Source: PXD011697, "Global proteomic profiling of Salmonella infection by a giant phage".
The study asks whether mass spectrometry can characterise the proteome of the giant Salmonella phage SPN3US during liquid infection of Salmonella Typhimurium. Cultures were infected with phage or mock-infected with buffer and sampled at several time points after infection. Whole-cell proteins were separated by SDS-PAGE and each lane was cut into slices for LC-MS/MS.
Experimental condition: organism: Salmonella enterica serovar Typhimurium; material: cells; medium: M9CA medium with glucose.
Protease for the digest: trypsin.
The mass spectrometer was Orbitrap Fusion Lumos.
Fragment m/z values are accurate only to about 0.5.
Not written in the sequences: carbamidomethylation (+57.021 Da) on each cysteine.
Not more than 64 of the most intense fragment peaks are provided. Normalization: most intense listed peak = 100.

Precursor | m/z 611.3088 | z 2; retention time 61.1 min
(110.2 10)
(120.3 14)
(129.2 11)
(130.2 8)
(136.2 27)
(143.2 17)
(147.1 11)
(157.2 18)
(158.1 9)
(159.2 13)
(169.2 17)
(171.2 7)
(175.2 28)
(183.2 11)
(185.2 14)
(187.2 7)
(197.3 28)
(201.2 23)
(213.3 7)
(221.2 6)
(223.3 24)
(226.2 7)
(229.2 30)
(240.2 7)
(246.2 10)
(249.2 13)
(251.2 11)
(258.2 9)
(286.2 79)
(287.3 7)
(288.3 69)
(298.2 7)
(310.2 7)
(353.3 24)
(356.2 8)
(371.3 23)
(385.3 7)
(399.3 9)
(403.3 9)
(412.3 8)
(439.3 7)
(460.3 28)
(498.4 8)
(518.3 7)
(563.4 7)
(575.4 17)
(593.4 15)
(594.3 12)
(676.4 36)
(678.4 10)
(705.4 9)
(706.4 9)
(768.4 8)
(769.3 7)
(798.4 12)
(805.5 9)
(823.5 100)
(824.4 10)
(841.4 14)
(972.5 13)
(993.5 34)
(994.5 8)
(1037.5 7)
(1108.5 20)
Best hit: IDGIFTDGDLR [99%]
PTMs: none | Elemental formula: C53H84N14O19 | Theoretical neutral mass: 1220.6037 Da | Precursor error: -0.5 ppm | Share of listed intensity explained: 56% | Backbone bonds with an ion: 9 of 10 | Measured neutral mass: 1220.603 Da | Order not shown by the fragments: D9-L10
Explained peaks: 823.5 is y7; 286.2 is b3; 288.3 is y2 or y5++; 676.4 is y6; 993.5 is y9; 229.2 is b2; 460.3 is y4; 175.2 is y1; 371.3 is a4; 201.2 is a2; 1108.5 is y10; 157.2 is y1-H2O; 575.4 is y5; 120.3 is Imm-F; 824.4 is y7 13C; 258.2 is a3; 403.3 is y3; 805.5 is y7-H2O; 399.3 is b4; 412.3 is y7++; 994.5 is y9 13C; 385.3 is y3-H2O; 518.3 is a5